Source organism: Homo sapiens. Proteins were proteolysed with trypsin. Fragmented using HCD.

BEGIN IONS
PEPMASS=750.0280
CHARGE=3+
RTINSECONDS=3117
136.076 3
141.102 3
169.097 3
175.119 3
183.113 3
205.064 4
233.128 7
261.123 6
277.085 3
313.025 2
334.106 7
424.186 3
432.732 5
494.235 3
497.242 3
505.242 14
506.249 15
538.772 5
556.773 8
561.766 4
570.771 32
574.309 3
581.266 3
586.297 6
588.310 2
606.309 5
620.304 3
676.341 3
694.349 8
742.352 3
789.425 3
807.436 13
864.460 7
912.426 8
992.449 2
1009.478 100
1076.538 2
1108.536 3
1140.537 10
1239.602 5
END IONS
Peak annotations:
- 175.12: y1
- 586.30: y4
- 912.43: y6
- 1009.48: y7
- 505.24: y7^2
- 1108.54: y8
- 169.10: b2
- 494.24: b5
- 581.27: b6
- 694.35: b7
- 807.44: b8
- 864.46: b9
- 432.73: b9^2
- 506.25: b10^2
- 1140.54: b11
- 570.77: b11^2
- 1239.60: b12
- 620.30: b12^2
- 992.45: y7-NH3
- 676.34: b7-H2O
- 789.43: b8-H2O
- 497.24: b10-H2O^2
- 1076.54: b11-CH4SO
- 561.77: b11-H2O^2
- 141.10: a2
- 205.06: int. GM(+15.99)
- 233.13: int. PY-CO
- 261.12: int. PY
- 277.09: int. M(+15.99)E
- 334.11: int. GM(+15.99)E
- 424.19: int. PYY
- 136.08: Imm-Y
Match: PATSHSLLGM(+15.99)EVPYYYFTR (0.99)
Modifications: oxidation on M10; Formula: C104H150N24O30S; Error: -2.2 ppm; Intensity explained: 90%; Protein: Intraflagellar transport protein 140 homolog (IFT140, Q96RY7); Protein positions: 714-732; Precursor neutral mass: 2247.062 Da; Order not fixed by the main ion series: P1-A2, T3-H5, Y16-T18